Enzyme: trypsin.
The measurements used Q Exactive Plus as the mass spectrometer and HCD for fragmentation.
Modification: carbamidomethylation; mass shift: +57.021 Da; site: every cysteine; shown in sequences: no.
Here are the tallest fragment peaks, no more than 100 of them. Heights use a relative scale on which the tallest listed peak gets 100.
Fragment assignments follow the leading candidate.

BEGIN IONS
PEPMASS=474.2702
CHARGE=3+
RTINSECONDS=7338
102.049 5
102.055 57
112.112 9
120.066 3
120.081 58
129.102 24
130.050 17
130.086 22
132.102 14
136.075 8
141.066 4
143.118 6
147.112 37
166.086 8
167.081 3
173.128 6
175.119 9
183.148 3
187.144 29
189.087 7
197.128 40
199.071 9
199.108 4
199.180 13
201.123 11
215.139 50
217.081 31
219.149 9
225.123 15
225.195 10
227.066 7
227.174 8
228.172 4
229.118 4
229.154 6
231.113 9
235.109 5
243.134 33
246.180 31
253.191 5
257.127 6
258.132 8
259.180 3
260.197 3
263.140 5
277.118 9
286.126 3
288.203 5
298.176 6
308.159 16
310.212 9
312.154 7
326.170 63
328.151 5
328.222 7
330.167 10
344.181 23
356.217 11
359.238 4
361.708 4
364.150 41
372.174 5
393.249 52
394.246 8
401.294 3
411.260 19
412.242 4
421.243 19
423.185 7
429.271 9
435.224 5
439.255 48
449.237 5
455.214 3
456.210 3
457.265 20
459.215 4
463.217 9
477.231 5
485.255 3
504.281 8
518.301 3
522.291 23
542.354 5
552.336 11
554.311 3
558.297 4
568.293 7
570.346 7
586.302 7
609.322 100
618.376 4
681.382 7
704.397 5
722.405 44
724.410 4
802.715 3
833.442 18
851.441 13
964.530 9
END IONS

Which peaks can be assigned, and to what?
147.112 is y1 +K; 246.180 is y2 +V; 393.249 is y3 +F; 197.128 is y3++; 522.291 is y4 +E; 609.322 is y5 +S; 722.405 is y6 +L; 361.708 is y6++; 851.441 is y7 +E; 964.530 is y8 +I; 243.134 is b2 +EL; 344.181 is b3 +T; 457.265 is b4 +L; 570.346 is b5 +I; 129.102 is y1-H2O; 130.086 is y1-NH3; 228.172 is y2-H2O; 229.154 is y2-NH3; 504.281 is y4-H2O; 704.397 is y6-H2O; 833.442 is y7-H2O; 225.123 is b2-H2O; 326.170 is b3-H2O; 439.255 is b4-H2O; 552.336 is b5-H2O; 681.382 is b6-H2O; 102.055 is a1; 215.139 is a2; 429.271 is a4; 542.354 is a5; 173.128 is int LS-CO; 189.087 is int SE-CO; 199.071 is int SE-H2O; 199.180 is int LI-CO; 201.123 is int LS; 217.081 is int SE; 227.174 is int LI; 277.118 is int EF; 310.212 is int LTL-H2O; 312.154 is int ELS-H2O; 328.222 is int LTL; 330.167 is int ELS; 356.217 is int LIE; 364.150 is int SEF; 463.217 is int SEFV; 477.231 is int LSEF; 120.081 is immonium F

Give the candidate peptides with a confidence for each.
ELTLIELSEFVK
Estimated confidence: very high
Runners-up: -

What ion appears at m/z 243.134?
m/z 243.134, ion b2, the first 2 residues (EL), charge 1+.

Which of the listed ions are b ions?
b2, b3, b4 and b5.

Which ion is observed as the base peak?
Identity of m/z 609.322: y5 - the last 5 residues (SEFVK), charge 1+.

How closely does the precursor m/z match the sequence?
The theoretical m/z is 474.2693, which gives an error of +1.9 ppm.